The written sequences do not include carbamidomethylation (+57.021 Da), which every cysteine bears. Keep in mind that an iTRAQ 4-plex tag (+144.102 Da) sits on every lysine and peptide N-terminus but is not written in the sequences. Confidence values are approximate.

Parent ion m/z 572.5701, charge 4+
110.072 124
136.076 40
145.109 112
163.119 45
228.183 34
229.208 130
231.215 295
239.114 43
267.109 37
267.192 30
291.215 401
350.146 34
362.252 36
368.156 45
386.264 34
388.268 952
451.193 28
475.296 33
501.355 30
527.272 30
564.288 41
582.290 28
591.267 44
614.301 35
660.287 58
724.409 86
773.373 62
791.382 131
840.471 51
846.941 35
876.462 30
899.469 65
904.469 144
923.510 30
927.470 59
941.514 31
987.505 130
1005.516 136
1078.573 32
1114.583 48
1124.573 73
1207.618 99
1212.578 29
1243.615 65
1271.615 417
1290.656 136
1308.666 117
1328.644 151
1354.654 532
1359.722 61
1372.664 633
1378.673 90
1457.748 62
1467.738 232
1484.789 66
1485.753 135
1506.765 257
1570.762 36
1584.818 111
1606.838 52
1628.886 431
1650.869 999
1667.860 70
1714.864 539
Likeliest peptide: NM(+15.99)ANSLLTHETIVTTLPK 0.99
Error: +0.7 ppm; Matched intensity: 57%; Taxon: Neisseria gonorrhoeae; Stretches of unproven order: N1-N4, S5-L6, H9-E10
Fragment matches: 291.215 = y1, 388.268 = y2, 501.355 = y3, 591.267 = b4, 791.382 = b6, 904.469 = b7, 1005.516 = b8, 1271.615 = b10, 1372.664 = b11, 1485.753 = b12, 1584.818 = b13, 527.272 = b4-CH4SO, 614.301 = b5-CH4SO, 660.287 = b5-H2O, 773.373 = b6-H2O, 840.471 = b7-CH4SO, 941.514 = b8-CH4SO, 987.505 = b8-H2O, 1078.573 = b9-CH4SO, 1124.573 = b9-H2O, 1207.618 = b10-CH4SO, 1308.666 = b11-CH4SO, 1354.654 = b11-H2O, 1467.738 = b12-H2O, 1667.860 = b14-H2O, 1243.615 = a10, 1457.748 = a12, 239.114 = int TH, 267.109 = int HE, 350.146 = int THE-H2O, 368.156 = int THE, 110.072 = Imm-H, 145.109 = whole tag

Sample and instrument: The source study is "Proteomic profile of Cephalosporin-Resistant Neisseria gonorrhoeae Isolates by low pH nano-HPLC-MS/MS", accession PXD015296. Biological source: Neisseria gonorrhoeae. Protein digestion was performed with trypsin. Spectra from Q Exactive.